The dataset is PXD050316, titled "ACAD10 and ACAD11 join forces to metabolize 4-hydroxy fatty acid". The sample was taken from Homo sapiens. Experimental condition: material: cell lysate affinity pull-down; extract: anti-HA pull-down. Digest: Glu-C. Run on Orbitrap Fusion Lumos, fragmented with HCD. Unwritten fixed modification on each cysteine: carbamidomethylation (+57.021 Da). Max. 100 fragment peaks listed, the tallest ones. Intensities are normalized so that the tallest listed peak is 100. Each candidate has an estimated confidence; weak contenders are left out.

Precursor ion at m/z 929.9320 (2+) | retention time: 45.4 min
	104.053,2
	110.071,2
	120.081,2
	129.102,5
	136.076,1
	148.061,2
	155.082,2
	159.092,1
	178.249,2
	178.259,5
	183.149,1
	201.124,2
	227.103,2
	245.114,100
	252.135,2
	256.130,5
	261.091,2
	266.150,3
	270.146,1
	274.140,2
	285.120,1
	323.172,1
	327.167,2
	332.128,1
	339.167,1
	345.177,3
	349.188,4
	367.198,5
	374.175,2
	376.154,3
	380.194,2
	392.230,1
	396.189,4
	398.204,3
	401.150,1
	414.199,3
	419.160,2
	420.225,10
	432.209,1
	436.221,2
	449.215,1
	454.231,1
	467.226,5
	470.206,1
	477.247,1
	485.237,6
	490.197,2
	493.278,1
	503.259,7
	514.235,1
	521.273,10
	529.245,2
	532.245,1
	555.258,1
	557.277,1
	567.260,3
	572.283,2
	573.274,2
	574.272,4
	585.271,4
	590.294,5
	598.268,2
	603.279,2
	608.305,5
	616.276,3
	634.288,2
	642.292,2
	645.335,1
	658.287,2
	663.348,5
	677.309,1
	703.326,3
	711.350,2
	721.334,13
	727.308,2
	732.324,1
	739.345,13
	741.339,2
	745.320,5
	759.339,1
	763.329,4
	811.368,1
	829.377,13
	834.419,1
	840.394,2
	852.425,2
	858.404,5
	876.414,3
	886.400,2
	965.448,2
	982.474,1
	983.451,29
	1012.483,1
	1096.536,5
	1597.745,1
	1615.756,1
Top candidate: SSVASAMELPGPPATSMPE
Conf.: 99%
Chemical formula: C78H127N19O29S2
Bond coverage: 12 of 18
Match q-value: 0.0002
Species: Homo sapiens
Neutral mass: 1857.849 Da
Annotation: {"245.11": "y(2)", "983.45": "y(10)", "829.38": "y(8)", "521.27": "PGPPAT internal", "420.23": "PGPPA internal", "485.24": "b(6)-H2O", "1096.54": "y(11)", "256.13": "b(3)-H2O", "745.32": "b(8)-H2O", "367.20": "PPAT internal", "858.40": "b(9)-H2O", "349.19": "PGPP internal", "585.27": "PPATSM internal", "763.33": "b(8)", "876.41": "b(9)", "414.20": "b(5)-H2O", "376.15": "y(3)", "345.18": "b(4)", "266.15": "PPA internal", "616.28": "b(7)-H2O", "634.29": "b(7)", "274.14": "b(3)", "327.17": "b(4)-H2O", "104.05": "imm M", "374.18": "MEL internal", "148.06": "y(1)", "886.40": "y(9)", "252.14": "PGP internal", "965.45": "y(10)-H2O", "419.16": "SAME internal", "155.08": "PG internal", "261.09": "ME internal", "227.10": "y(2)-H2O", "1012.48": "b(11)-H2O", "332.13": "AME internal", "432.21": "b(5)", "732.32": "y(7)", "454.23": "PPATS internal", "323.17": "GPPA internal", "270.15": "PAT internal", "811.37": "y(8)-H2O"}